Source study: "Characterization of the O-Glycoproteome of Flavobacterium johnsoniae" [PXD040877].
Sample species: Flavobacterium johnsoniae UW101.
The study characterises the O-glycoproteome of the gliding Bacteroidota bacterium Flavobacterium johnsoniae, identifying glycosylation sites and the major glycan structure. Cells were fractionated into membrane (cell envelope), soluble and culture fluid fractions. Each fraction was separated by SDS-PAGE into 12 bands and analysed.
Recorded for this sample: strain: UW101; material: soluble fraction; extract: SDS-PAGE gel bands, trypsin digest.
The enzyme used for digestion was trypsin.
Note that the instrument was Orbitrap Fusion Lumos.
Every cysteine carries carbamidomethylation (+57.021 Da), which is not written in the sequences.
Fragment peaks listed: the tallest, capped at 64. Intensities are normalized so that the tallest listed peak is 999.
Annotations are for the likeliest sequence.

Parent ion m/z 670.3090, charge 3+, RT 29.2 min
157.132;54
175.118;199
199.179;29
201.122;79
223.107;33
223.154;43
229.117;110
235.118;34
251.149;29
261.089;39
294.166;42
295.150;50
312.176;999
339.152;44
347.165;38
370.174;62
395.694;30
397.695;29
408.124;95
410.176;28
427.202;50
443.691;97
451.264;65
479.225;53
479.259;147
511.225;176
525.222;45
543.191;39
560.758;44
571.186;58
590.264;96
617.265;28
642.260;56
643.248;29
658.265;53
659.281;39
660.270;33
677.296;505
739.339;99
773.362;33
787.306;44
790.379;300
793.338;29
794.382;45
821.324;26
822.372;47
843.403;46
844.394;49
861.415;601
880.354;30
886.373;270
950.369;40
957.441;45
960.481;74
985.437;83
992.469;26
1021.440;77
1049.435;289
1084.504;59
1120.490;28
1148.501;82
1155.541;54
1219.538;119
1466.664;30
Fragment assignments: y2 at 312.18; y7 at 861.42; y5 at 677.30; y6 at 790.38; b8 at 1049.44; b7 at 886.37; y1 at 175.12; b4 at 479.26; b10 at 1219.54; b2 at 229.12; b6 at 739.34; b7 2+ at 443.69; y4 at 590.26; PM(diox)M(ox) internal at 408.12; b8-CH4SO at 985.44; b9 at 1148.50; a2 at 201.12; a8 at 1021.44; y8 at 960.48; a4 at 451.26; b6 2+ at 370.17; b9-CH4SO at 1084.50; PM(diox)M(ox)Y internal at 571.19; b10-CH4SO at 1155.54; y2-NH3 at 295.15; y3 at 427.20; y7-NH3 at 844.39; b7-CH4SO at 822.37; y7-H2O at 843.40; b8 2+ at 525.22; y5 2+ at 339.15; IH-CO internal at 223.15; y2-H2O at 294.17; y5-H2O at 659.28; PM(diox) internal at 261.09; HP internal at 235.12; y5-NH3 at 660.27; y12-CH4SO at 1466.66; y6 2+ at 395.69; IH internal at 251.15; y3-NH3 at 410.18
Match: VEIHPM(diox)M(ox)YVALSYDHR (confidence 90%)
PTMs: dioxidation on M6 and oxidation on M7 | Formula: C88H133N23O27S2 | Calculated monoisotopic mass: 2007.9183 Da | Matched intensity: 84% | Bonds covered: 12 of 15 | Protein: Dihydrolipoyllysine-residue succinyltransferase component of 2-oxoglutarate dehydrogenase complex (Fjoh_1255, A5FKI1) | Taxon: Flavobacterium johnsoniae | Residues whose order the peaks leave open: V1-E2, I3-H4, P5-M6